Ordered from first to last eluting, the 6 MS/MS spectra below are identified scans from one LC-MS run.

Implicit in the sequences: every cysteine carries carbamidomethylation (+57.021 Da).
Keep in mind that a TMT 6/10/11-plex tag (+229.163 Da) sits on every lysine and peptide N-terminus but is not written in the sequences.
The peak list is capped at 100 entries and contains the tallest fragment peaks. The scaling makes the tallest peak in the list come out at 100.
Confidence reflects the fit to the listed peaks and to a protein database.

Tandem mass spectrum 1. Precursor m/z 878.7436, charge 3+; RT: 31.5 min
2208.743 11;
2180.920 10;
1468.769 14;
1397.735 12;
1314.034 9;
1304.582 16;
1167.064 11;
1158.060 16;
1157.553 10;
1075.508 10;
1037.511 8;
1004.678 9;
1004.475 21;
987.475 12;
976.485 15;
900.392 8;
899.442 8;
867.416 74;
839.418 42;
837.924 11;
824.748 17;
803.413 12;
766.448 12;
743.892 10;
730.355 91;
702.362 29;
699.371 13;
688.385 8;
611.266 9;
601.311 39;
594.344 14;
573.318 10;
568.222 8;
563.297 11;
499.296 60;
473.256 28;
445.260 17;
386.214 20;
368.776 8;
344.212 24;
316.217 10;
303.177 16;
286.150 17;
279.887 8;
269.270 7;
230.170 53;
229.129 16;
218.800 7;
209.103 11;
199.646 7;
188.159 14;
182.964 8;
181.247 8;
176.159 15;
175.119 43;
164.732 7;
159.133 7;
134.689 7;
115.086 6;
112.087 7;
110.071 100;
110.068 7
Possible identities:
  NEQEHHAGGDS[Phospho]QKDIM[Oxidation]QR | secure, 99%
Mass error: +1.2 ppm | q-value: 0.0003 | Precursor neutral mass: 2633.209 Da
Peaks accounted for: H immonium = 110.071 | R-NH3 immonium = 112.087 | y1 = 175.119 | internal-HA = 209.103 | cleaved tag = 230.170 | y2-NH3 = 286.150 | y2 = 303.177 | a1 = 316.217 | b1 = 344.212 | y3-CH4SO = 386.214 | a2 = 445.260 | b2 = 473.256 | y4-CH4SO = 499.296 | y4 = 563.297 | a3 = 573.318 | b3 = 601.311 | a4 = 702.362 | b4 = 730.355 | a5 = 839.418 | b5 = 867.416 | a6 = 976.485 | b14-H3PO4++ = 987.475 | b6 = 1004.475 | b7 = 1075.508 | b10 = 1304.582

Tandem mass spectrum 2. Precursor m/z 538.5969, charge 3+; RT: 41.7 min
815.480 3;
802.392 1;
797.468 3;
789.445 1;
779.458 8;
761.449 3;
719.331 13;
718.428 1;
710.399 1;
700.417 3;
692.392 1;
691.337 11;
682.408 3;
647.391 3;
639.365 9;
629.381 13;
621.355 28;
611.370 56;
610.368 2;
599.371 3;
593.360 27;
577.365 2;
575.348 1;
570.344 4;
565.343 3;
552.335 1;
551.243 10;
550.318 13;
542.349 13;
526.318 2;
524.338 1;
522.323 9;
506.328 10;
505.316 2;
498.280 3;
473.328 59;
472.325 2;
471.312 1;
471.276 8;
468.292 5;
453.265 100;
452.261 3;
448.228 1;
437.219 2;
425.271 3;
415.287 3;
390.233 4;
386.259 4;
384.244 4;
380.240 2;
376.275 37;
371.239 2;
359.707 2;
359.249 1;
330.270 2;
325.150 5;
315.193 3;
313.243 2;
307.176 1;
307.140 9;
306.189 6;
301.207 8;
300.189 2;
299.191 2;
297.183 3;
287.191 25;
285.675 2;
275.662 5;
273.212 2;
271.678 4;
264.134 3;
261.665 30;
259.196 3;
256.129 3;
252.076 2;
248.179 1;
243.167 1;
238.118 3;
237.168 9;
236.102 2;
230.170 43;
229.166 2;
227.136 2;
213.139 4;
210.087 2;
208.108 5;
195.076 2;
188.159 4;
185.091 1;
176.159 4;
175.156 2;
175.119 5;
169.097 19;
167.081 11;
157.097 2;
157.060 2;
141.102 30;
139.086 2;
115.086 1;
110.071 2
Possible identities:
  GPS[Phospho]PAPASS[Phospho]PK | secure, 98%
Mass error: +1.2 ppm | Precursor neutral mass: 1612.769 Da
Peaks accounted for: internal-PA-CO = 141.102 | internal-PA = 169.097 | cleaved tag = 230.170 | y2++ = 237.168 | internal-PAS-H2O = 238.118 | internal-PAS = 256.129 | a1 = 259.196 | y3-H3PO4++ = 271.678 | b1 = 287.191 | y4-H3PO4++ = 315.193 | y1-NH3 = 359.249 | y1 = 376.275 | b2 = 384.244 | y6++ = 448.228 | b3-H3PO4 = 453.265 | y2 = 473.328 | y3-H3PO4 = 542.349 | b4-H3PO4 = 550.318 | b3 = 551.243 | b5-H3PO4 = 621.355 | y4-H3PO4 = 629.381 | a5 = 691.337 | y5-H3PO4 = 700.417 | b5 = 719.331 | b7-H3PO4 = 789.445 | y6-H3PO4 = 797.468

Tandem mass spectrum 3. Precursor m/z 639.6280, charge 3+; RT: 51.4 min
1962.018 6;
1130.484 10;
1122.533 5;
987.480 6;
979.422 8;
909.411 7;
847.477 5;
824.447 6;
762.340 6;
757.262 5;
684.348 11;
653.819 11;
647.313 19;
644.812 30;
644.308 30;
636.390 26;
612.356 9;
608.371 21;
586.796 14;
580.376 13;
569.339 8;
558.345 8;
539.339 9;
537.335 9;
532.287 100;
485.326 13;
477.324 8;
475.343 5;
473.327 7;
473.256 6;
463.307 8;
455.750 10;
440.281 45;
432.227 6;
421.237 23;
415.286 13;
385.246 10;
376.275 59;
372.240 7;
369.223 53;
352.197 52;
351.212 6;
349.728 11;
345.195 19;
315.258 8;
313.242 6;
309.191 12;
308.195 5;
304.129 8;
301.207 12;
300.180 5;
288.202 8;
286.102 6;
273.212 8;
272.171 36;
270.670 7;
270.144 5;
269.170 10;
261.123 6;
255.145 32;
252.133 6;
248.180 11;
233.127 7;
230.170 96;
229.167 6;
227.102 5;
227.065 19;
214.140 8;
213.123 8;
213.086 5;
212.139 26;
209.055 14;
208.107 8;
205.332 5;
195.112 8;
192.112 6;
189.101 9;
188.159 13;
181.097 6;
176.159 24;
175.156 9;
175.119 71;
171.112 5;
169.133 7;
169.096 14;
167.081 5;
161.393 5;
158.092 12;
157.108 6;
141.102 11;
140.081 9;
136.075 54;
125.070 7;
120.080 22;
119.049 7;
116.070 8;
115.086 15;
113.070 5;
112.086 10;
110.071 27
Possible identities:
  ARPATDS[Phospho]FDDYPPR | probable, 95%
Mass error: -2.4 ppm | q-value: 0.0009 | Precursor neutral mass: 1915.862 Da
Peaks accounted for: R-NH3 immonium = 112.086 | F immonium = 120.080 | Y immonium = 136.075 | internal-PA-CO = 141.102 | y1-H2O = 157.108 | y1-NH3 = 158.092 | internal-PA = 169.096 | y1 = 175.119 | internal-PP = 195.112 | cleaved tag = 230.170 | internal-YP-CO = 233.127 | internal-PAT-H2O = 252.133 | y2-NH3 = 255.145 | internal-YP = 261.123 | b3-NH3++ = 269.170 | internal-PAT = 270.144 | y2 = 272.171 | a1 = 273.212 | b1 = 301.207 | y3-H2O = 351.212 | y3-NH3 = 352.197 | y3 = 369.223 | b6++ = 421.237 | b2-NH3 = 440.281 | b7-H3PO4++ = 455.750 | y4 = 532.287 | b3-NH3 = 537.335 | b9-H3PO4++ = 586.796 | b4-NH3 = 608.371 | b10-H3PO4++ = 644.308 | b10-H3PO4++ isotope = 644.812 | y5 = 647.313 | y6 = 762.340 | b6-NH3 = 824.447 | y7 = 909.411

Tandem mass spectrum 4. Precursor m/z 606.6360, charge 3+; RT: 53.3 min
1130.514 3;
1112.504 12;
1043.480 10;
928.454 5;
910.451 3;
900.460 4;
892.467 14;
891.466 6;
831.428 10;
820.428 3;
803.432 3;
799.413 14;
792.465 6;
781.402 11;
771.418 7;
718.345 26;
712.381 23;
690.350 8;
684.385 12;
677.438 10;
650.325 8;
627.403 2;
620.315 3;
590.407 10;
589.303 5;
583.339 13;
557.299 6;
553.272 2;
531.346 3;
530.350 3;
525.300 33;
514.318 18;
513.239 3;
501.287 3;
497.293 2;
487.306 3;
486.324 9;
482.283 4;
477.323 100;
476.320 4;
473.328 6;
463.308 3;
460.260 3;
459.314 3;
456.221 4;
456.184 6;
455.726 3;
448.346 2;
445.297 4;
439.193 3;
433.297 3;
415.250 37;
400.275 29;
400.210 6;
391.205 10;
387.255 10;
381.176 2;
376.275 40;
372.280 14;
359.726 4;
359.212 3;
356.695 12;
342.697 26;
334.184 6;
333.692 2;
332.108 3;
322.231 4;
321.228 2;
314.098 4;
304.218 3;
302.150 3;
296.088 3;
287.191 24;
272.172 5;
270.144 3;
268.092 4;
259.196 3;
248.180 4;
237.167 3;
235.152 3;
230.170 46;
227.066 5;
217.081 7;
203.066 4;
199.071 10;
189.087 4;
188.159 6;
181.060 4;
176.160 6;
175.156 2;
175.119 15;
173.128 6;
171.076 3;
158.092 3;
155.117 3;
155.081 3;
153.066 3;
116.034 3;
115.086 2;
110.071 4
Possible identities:
  GQVS[Phospho]ESEDSITK | probable, 95%
Mass error: +0.0 ppm | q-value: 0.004 | Precursor neutral mass: 1816.886 Da
Peaks accounted for: cleaved tag = 230.170 | a1 = 259.196 | b1 = 287.191 | internal-SED-H2O = 314.098 | internal-SED = 332.108 | y1 = 376.275 | a2 = 387.255 | b2 = 415.250 | y2-H2O = 459.314 | y2 = 477.323 | a3 = 486.324 | b3-NH3 = 497.293 | b3 = 514.318 | b4-H3PO4 = 583.339 | y3 = 590.407 | y4 = 677.438 | b5-H3PO4 = 712.381 | y5 = 792.465 | b6-H3PO4 = 799.413 | b7-H3PO4 = 928.454 | b8-H3PO4 = 1043.480 | b9-H3PO4 = 1130.514

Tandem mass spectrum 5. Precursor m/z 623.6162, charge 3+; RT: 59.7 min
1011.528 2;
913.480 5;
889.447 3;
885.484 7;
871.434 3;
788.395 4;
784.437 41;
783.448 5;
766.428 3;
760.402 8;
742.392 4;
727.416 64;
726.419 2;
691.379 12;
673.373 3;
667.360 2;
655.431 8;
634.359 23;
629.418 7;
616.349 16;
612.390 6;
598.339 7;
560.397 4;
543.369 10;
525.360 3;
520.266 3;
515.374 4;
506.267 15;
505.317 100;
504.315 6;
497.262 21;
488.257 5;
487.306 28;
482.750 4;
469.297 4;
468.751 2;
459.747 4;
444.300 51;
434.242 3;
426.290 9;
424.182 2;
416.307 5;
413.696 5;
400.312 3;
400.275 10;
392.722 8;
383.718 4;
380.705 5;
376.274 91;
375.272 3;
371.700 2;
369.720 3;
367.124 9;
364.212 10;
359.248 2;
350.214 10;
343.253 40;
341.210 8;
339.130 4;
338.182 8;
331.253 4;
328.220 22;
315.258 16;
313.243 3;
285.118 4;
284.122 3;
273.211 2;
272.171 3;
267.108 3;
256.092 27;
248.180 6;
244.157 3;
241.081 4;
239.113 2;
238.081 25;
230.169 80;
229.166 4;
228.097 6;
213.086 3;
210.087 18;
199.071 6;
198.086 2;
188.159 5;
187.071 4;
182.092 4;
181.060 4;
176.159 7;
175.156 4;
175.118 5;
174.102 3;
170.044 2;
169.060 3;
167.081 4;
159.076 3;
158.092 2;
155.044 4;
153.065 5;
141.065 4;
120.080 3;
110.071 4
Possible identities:
  LTVS[Phospho]DGES[Phospho]GEEK | secure, 99%
Mass error: +0.5 ppm | Precursor neutral mass: 1867.827 Da
Peaks accounted for: internal-GE-CO = 159.076 | internal-GE-H2O = 169.060 | internal-GE = 187.071 | cleaved tag = 230.169 | y2-H2O++ = 244.157 | a1 = 315.258 | b1 = 343.253 | y1-NH3 = 359.248 | y1 = 376.274 | y5-H3PO4++ = 380.705 | a2 = 416.307 | b2-H2O = 426.290 | b2 = 444.300 | y2-H2O = 487.306 | y2 = 505.317 | a3 = 515.374 | b3-H2O = 525.360 | b3 = 543.369 | b4-H3PO4 = 612.390 | y3-H2O = 616.349 | y3 = 634.359 | y4-H2O = 673.373 | y4 = 691.379 | b5-H3PO4 = 727.416 | y5-H3PO4 = 760.402 | b6-H3PO4 = 784.437 | y6-H3PO4 = 889.447 | b7-H3PO4 = 913.480

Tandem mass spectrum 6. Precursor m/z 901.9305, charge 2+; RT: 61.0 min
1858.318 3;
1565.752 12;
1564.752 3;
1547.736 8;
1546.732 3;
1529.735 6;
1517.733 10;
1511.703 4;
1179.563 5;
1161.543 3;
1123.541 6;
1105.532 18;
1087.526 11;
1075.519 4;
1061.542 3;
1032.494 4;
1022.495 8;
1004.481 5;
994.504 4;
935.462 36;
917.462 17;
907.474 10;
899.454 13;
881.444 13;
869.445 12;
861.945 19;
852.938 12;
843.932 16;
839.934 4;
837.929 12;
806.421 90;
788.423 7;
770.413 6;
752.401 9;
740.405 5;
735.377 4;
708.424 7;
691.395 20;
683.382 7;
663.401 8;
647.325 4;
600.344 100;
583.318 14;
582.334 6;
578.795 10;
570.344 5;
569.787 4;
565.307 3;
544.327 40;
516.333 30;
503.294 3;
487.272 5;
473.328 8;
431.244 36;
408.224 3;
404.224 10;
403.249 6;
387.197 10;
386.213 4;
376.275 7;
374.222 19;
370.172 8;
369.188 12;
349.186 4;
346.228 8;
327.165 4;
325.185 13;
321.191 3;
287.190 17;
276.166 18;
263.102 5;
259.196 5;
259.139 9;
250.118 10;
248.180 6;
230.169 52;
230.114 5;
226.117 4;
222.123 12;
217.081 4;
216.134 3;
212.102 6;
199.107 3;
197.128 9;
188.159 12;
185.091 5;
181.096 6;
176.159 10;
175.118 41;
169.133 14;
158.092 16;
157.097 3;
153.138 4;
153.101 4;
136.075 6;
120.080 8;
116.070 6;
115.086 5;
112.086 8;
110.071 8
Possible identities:
  GSGIFDEST[Phospho]PVQTR | secure, 99%
Mass error: +0.8 ppm | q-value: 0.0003 | Precursor neutral mass: 1801.846 Da
Peaks accounted for: R-NH3 immonium = 112.086 | F immonium = 120.080 | y1-NH3 = 158.092 | internal-PV-CO = 169.133 | y1 = 175.118 | internal-PV = 197.128 | internal-QT-H2O = 212.102 | internal-ES = 217.081 | internal-QT = 230.114 | cleaved tag = 230.169 | y2-NH3 = 259.139 | a1 = 259.196 | internal-FD = 263.102 | y2 = 276.166 | b1 = 287.190 | internal-PVQ = 325.185 | a2 = 346.228 | b2 = 374.222 | y3-H2O = 386.213 | y3-NH3 = 387.197 | a3 = 403.249 | y3 = 404.224 | b3 = 431.244 | y4 = 503.294 | a4 = 516.333 | b4 = 544.327 | y5-H2O = 582.334 | y5-NH3 = 583.318 | y5 = 600.344 | a5 = 663.401 | y6-H3PO4 = 683.382 | b5 = 691.395 | y7-H3PO4 = 770.413 | b6 = 806.421 | p-H3PO4++ = 852.938 | y8-H3PO4 = 899.454 | a7 = 907.474 | b7-H2O = 917.462 | b7 = 935.462 | a8 = 994.504 | b8-H2O = 1004.481 | b8 = 1022.495 | b9-H3PO4 = 1105.532 | y10-H3PO4 = 1161.543

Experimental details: Sample species: Homo sapiens. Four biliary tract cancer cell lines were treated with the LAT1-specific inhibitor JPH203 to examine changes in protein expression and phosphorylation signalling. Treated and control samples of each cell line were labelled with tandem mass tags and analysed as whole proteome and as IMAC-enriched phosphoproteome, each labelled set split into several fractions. Recorded for this sample: strain: KKU-100; material: biliary tract cancer cells; extract: IMAC phosphopeptide enrichment. Protease: trypsin. For these measurements the instrument was Q Exactive.